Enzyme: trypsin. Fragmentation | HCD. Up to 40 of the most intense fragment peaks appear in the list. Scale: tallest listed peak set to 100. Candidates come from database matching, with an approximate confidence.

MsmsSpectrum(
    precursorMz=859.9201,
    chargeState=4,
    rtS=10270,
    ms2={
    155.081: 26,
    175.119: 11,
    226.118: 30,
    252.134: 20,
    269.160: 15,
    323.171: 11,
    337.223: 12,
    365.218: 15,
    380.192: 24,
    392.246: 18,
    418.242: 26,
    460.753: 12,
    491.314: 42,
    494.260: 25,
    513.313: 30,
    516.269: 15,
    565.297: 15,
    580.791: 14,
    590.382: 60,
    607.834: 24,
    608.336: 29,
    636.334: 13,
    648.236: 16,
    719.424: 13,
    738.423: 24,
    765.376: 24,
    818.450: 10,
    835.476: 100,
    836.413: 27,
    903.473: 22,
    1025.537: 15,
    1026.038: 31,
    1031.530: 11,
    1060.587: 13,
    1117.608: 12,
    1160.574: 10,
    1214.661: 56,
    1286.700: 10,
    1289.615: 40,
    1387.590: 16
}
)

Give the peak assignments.
y1 +R 175.12, y4 +PLQ 513.31, y6 +PQ 738.42, y7 +P 835.48, y7++ 418.24, y9 +PQ 1060.59, y10 +G 1117.61, y11 +P 1214.66, y11++ 607.83, y20++ 1025.54, b1 +[TMTpro]-S 392.25, b2 +V 491.31, b3 +V 590.38, b4 +E 719.42, b9 1387.59, y7-NH3 818.45, b6-H3PO4 903.47, b7-H3PO4 1031.53, b8-H3PO4 1160.57, b9-H3PO4 1289.62, PG internal 155.08, PQ internal 226.12, PPG internal 252.13, PQP internal 323.17, PPGL internal 365.22, PGPQ internal 380.19, PPGLE internal 494.26, PPGLEA internal 565.30, y11++ 13C 608.34, y20++ 13C 1026.04

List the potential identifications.
1. [TMTpro]-SVVES[Phospho]DQEEPPGLEAAEAPGPQPPQPLQR | 99%

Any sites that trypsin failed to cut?
Count: 0.